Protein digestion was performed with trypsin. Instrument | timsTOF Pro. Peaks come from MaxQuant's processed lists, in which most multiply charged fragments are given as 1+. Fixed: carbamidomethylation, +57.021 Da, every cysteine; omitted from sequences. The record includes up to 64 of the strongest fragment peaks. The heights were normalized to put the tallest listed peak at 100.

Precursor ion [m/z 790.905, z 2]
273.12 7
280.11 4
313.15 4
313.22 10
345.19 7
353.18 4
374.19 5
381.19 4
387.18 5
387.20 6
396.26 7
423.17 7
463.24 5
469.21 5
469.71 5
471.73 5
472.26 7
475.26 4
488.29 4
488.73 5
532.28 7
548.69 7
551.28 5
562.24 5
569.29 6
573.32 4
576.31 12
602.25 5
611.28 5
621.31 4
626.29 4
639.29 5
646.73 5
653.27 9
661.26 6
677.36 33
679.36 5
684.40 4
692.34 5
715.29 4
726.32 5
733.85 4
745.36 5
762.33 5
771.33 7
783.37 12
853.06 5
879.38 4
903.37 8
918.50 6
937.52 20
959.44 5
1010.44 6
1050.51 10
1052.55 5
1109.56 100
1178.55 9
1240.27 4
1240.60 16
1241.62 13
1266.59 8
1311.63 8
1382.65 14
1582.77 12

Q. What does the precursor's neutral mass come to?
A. Applying (m/z − 1.00728) × 2 yields 1579.795 Da.

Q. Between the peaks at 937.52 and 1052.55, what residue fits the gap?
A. It works out to 115.03, which fits aspartate (D) (residue mass 115.03).

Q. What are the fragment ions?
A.
y5 475.26
y6 +T 576.31
y7 +T 677.36
y9 +FL 937.52
y10 +D 1052.55
y11 +G 1109.56
y12 +M 1240.60
y13 +A 1311.63
y14 +A 1382.65
b5 472.26
y4-NH3 387.20
b7-H2O 626.29

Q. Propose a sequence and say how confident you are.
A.
- VVAAMGDFLTTATGAR	99%